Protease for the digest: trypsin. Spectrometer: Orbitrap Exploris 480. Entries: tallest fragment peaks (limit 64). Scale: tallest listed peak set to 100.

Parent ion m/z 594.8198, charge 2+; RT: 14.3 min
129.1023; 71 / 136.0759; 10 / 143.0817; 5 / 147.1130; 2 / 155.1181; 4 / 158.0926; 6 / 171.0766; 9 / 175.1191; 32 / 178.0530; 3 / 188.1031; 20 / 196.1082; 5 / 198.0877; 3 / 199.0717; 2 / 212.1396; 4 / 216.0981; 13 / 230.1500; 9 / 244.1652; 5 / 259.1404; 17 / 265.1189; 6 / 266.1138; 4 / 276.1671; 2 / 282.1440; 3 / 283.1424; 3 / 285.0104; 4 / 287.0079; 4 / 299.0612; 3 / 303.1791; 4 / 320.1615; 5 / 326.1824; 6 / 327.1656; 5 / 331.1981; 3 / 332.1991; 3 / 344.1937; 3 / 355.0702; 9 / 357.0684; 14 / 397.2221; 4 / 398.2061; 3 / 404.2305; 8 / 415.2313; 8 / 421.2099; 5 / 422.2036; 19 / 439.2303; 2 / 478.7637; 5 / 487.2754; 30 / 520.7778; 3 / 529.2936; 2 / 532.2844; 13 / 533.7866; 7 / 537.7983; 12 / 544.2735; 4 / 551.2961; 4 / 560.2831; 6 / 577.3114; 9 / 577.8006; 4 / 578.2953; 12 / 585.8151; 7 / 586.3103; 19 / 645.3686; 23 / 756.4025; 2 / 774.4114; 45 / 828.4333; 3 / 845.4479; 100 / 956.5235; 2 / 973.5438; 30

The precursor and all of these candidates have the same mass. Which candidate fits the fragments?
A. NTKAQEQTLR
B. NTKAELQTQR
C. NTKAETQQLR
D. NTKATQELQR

Best fit: B

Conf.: 0.99
Fragment assignments: y1-NH3 158.0926 | y1 175.1191 | a2 188.1031 | b2-H2O 198.0877 | b2-NH3 199.0717 | int(TK-H2O) 212.1396 | b2 216.0981 | int(TK) 230.1500 | y2 303.1791 | b3-H2O 326.1824 | b3-NH3 327.1656 | b3 344.1937 | b4-H2O 397.2221 | b4-NH3 398.2061 | b4 415.2313 | y8-NH3²⁺ 478.7637 | y8²⁺ 487.2754 | y4 532.2844 | y9²⁺ 537.7983 | b5 544.2735 | precursor-H2O²⁺ 585.8151 | precursor-NH3²⁺ 586.3103 | y5 645.3686 | y6-H2O 756.4025 | y6 774.4114 | y7 845.4479 | y8-NH3 956.5235 | y8 973.5438